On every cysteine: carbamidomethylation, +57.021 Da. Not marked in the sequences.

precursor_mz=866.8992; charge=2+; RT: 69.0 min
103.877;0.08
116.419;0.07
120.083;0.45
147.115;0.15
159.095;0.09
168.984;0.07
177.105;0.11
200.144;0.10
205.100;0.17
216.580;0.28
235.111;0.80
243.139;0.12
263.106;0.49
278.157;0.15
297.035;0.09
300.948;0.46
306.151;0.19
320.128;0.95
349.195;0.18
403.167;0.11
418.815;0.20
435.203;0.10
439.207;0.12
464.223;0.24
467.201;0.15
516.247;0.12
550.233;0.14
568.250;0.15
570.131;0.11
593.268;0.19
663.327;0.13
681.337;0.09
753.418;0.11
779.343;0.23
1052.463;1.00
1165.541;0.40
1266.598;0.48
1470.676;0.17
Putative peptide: DFGFTLWSWEDAMK, probability 0.99
Modifications: none
Calculated monoisotopic mass: 1731.7603 Da
Explained intensity: 78%
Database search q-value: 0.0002
Observed mass: 1731.784 Da
Assignments:
  1052.463 y8
  320.128 b3
  235.111 a2
  263.106 b2
  1266.598 y10
  120.083 imm F
  1165.541 y9
  464.223 y4
  779.343 y6
  593.268 y5
  306.151 int GFT
  349.195 y3
  205.100 int FG
  1470.676 y12
  568.250 b5
  147.115 y1
  278.157 y2
  467.201 b4
  550.233 b5-H2O
  663.327 b6-H2O
  177.105 int FG-CO
  403.167 int SWE
  159.095 imm W
  681.337 b6

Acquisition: Sample conditions: material: bacterial cells; medium: meat simulation medium; time: exponential growth phase. Proteolytic enzyme: trypsin. Spectra were acquired by HCD fragmentation; the instrument was Q Exactive HF-X.